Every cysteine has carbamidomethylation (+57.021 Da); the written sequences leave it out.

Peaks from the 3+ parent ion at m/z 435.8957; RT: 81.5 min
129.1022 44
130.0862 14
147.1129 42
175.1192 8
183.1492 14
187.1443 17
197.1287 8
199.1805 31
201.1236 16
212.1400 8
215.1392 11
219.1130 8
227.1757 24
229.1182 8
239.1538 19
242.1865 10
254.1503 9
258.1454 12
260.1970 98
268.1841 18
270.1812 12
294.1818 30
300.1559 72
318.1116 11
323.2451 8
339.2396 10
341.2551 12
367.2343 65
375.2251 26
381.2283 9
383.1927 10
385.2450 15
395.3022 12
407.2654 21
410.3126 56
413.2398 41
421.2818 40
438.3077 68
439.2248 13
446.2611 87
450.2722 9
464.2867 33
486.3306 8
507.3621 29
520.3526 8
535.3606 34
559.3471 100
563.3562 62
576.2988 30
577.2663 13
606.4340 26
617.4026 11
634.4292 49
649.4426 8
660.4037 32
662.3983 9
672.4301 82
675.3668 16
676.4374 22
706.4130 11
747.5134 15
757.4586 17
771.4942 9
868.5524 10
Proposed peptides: {"TLMDAVVEATQK": "90%"}
Chemical formula: C55H96N14O20S
Monoisotopic mass: 1304.6646 Da
Error: +0.5 ppm
Cleavages seen: 4 of 11
Source protein: Phosphoglycerate kinase (g.25710, A0A1B6FQ82)
Protein positions: 352-363
Order taken from the database: T1-L2, M3-V6, E8-Q11
Ions assigned: 129.1022 = y1-H2O, 130.0862 = y1-NH3, 147.1129 = y1, 187.1443 = a2, 197.1287 = b2-H2O, 215.1392 = b2, 258.1454 = y2-NH3, 576.2988 = y5, 675.3668 = y6
Probable co-eluting peptide: VKLPPVLIADIK (3+), giving 260.1970 = y2, 341.2551 = b3, 375.2251 = y3, 438.3077 = b4, 446.2611 = y4, 535.3606 = b5, 559.3471 = y5, 634.4292 = b6, 672.4301 = y6, 747.5134 = b7, 771.4942 = y7, 868.5524 = y8

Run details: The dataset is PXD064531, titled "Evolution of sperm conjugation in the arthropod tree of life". Conditions of this sample: organism: Cuerna striata; material: spermatostyles (pooled from several males); extract: SDS-PAGE gel slice, in-gel tryptic digest; fraction: gel slice 3. Protein digestion was performed with trypsin. Spectra from Orbitrap Fusion Lumos.